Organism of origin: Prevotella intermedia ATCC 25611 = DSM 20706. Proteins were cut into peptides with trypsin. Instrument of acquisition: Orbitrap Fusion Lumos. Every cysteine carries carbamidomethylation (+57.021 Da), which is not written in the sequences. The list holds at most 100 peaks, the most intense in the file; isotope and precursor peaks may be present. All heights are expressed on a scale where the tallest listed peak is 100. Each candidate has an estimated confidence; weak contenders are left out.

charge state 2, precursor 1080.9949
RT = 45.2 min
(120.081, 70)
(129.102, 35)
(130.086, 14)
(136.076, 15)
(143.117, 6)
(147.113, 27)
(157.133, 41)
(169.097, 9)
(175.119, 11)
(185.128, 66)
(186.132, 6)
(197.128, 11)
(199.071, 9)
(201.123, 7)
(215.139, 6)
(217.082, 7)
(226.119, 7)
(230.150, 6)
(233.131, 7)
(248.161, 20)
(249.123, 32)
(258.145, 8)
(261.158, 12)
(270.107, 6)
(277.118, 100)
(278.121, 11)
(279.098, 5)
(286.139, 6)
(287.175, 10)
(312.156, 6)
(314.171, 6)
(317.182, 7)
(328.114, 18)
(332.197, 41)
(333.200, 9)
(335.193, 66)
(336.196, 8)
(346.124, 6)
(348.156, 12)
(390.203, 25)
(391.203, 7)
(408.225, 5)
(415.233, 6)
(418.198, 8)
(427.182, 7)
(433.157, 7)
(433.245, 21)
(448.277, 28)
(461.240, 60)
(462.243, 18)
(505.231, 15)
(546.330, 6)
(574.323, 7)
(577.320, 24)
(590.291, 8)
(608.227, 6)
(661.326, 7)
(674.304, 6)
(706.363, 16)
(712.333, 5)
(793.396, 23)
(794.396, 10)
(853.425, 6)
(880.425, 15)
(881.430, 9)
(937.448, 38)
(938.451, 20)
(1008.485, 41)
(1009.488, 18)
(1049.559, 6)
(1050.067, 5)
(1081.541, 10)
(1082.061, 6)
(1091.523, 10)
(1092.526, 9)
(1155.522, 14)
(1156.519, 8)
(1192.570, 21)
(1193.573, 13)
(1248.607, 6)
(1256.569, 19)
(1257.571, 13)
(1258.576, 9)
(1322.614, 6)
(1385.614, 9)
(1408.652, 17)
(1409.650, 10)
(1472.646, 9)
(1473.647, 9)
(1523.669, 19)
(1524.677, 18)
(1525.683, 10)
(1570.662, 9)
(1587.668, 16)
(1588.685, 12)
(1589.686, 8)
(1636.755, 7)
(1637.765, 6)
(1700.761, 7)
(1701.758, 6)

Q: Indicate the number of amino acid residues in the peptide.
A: Peptide length = 20 residues.

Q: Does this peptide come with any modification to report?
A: Yes, as follows: oxidation on M10.

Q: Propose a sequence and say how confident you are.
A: AIFEIDSETM(+15.99)AGSSEEISTK (confidence 99%)

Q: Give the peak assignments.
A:
m/z 277.118: int(FE)
m/z 120.081: Imm-F
m/z 185.128: b(2)
m/z 335.193: y(3)
m/z 461.240: b(4)
m/z 332.197: b(3)
m/z 157.133: a(2)
m/z 1008.485: y(10)
m/z 937.448: y(9)
m/z 129.102: y(1)-H2O
m/z 249.123: int(FE-CO)
m/z 448.277: y(4)
m/z 147.113: y(1)
m/z 390.203: int(IFE)
m/z 577.320: y(5)
m/z 793.396: y(7)
m/z 1192.570: y(12)-CH4SO
m/z 433.245: a(4)
m/z 938.451: y(9) 13C
m/z 248.161: y(2)
m/z 1256.569: y(12)
m/z 1523.669: y(15)-CH4SO
m/z 1009.488: y(10) 13C
m/z 328.114: int(SEE-H2O)
m/z 1524.677: y(15)-CH4SO 13C
m/z 462.243: b(4) 13C
m/z 1408.652: y(14)-CH4SO
m/z 1587.668: y(15)
m/z 706.363: y(6)
m/z 505.231: int(FEID)
m/z 880.425: y(8)
m/z 1155.522: y(11)
m/z 130.086: y(1)-NH3
m/z 1257.571: y(12) 13C
m/z 1193.573: y(12)-CH4SO 13C
m/z 261.158: int(IF)
m/z 1588.685: y(15) 13C
m/z 278.121: int(FE) 13C
m/z 1525.683: y(15)-CH4SO 13C2
m/z 794.396: y(7) 13C
m/z 1091.523: y(11)-CH4SO
m/z 1409.650: y(14)-CH4SO 13C
m/z 1092.526: y(11)-CH4SO 13C
m/z 1385.614: y(13)
m/z 1258.576: y(12) 13C2
m/z 1473.647: y(14) 13C
m/z 333.200: b(3) 13C
m/z 881.430: y(8) 13C
m/z 1472.646: y(14)
m/z 199.071: int(SE-H2O)
m/z 1589.686: y(15) 13C2
m/z 1156.519: y(11) 13C
m/z 336.196: y(3) 13C
m/z 1636.755: y(16)-CH4SO
m/z 391.203: int(IFE) 13C
m/z 1700.761: y(16)
m/z 433.157: int(DSET)
m/z 201.123: int(IS)
m/z 574.323: b(5)
m/z 317.182: y(3)-H2O
m/z 217.082: int(SE)
m/z 230.150: y(2)-H2O
m/z 346.124: int(SEE)
m/z 186.132: b(2) 13C
m/z 1701.758: y(16) 13C
m/z 546.330: a(5)
m/z 1637.765: y(16)-CH4SO 13C

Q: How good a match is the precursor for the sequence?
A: From the calculated m/z, 1080.9963, an error of -1.3 ppm follows.

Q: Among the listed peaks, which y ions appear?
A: y1, y2, y3, y4, y5, y6, y7, y8, y9, y10, y11, y12, y13, y14, y15 and y16.